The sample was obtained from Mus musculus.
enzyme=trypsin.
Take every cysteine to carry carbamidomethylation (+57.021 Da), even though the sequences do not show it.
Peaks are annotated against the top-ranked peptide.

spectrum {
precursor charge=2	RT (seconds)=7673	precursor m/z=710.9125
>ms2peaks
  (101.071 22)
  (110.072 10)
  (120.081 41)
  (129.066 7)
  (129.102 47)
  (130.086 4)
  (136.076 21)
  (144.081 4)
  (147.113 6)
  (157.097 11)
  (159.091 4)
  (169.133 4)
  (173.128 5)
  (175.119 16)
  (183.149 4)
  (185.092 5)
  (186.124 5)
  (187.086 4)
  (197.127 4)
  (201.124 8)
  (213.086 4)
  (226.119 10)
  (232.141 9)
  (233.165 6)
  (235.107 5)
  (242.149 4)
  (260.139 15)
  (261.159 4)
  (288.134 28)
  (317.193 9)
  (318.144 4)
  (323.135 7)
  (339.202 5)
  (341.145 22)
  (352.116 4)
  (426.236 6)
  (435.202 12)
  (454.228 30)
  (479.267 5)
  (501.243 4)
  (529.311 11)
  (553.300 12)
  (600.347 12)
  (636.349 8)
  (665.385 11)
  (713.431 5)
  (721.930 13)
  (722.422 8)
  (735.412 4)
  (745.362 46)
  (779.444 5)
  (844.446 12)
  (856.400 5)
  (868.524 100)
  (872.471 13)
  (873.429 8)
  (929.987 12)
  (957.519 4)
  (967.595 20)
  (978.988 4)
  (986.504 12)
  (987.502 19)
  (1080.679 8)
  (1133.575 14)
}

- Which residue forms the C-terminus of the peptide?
  R (arginine).

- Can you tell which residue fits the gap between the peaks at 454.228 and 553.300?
  The separation is 99.072, consistent with valine (V) at residue mass 99.068.

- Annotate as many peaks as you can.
  175.12: y1 +R, 317.19: y3 +AA, 868.52: y8, 967.60: y9 +V, 1080.68: y10 +L, 213.09: b2 +DP, 341.15: b3 +Q, 454.23: b4 +L, 553.30: b5 +V, 323.14: b3-18, 185.09: a2, 426.24: a4, 339.20: int. PQL, 101.07: Imm-Q

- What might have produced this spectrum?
  DPQLVPILIDAAR
Conf.: 0.99
Probably mixed in: TWFLQPFGPDGR/2 at m/z 710.85, with 232.14: y2, 288.13: b2, 435.20: b3, 501.24: y5, 745.36: y7, 986.50: y9, 1133.58: y10